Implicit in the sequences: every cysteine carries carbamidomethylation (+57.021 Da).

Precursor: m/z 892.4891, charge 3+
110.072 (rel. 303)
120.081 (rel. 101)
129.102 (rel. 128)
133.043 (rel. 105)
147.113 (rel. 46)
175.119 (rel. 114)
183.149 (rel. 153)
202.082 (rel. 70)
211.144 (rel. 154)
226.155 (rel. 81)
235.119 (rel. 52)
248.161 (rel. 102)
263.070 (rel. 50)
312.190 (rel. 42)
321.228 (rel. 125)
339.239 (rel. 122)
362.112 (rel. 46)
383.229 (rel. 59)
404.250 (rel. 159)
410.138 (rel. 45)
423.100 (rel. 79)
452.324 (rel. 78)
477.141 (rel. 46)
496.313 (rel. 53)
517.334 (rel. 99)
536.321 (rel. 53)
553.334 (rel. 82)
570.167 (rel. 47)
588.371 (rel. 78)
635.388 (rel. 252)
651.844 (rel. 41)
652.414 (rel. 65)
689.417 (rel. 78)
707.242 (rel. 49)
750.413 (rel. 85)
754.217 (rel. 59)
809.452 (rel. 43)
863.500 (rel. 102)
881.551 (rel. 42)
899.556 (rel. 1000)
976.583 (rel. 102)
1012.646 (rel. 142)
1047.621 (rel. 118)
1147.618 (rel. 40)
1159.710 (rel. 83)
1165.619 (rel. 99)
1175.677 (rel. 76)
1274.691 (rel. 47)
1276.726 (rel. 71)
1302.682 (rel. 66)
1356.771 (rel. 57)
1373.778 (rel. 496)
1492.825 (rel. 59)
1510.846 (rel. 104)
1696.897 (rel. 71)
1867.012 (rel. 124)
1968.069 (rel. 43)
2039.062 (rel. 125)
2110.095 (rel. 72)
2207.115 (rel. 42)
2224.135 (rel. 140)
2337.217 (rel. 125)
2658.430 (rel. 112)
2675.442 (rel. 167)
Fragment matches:
1373.778,y12
110.072,immonium H
635.388,y5
2675.442,p
211.144,internal PI
183.149,internal PI-CO
2224.135,y21
2039.062,y19
2337.217,y22
321.228,b3-H2O
1867.012,y17
339.239,b3
1047.621,y9
175.119,y1
1510.846,y13
976.583,y8
863.500,y7
120.081,immonium F
1165.619,b12
750.413,y6
226.155,b2
452.324,b4
1175.677,y10
2110.095,y20
1696.897,y15
1276.726,y11
1302.682,b13
1492.825,y13-H2O
536.321,y4
235.119,internal HP
1274.691,a13
809.452,b8
2207.115,y21-NH3
651.844,b13++
1147.618,b12-H2O
Proposed sequence: KPIINAGDGIGEHPTQALLDVFTIR
Chance of being right: 99%
Modifications: none | Elemental formula: C120H195N33O36 | Calculated monoisotopic mass: 2674.4442 Da | Error: +0.5 ppm | Explained intensity: 57% | Backbone bonds with an ion: 18 of 24 | Observed mass: 2674.445 Da

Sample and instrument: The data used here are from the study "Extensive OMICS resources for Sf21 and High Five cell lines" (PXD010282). Species listed for the study: Spodoptera frugiperda and Trichoplusia ni. Recorded for this sample: strain: Sf21; material: cells; extract: tryptic peptides, high pH reversed-phase prefractionated; method: MaxQuant Andromeda peak list, HCD FTMS. The protein sample was treated with trypsin for digestion. Note that fragments of known charge are reported as if singly charged.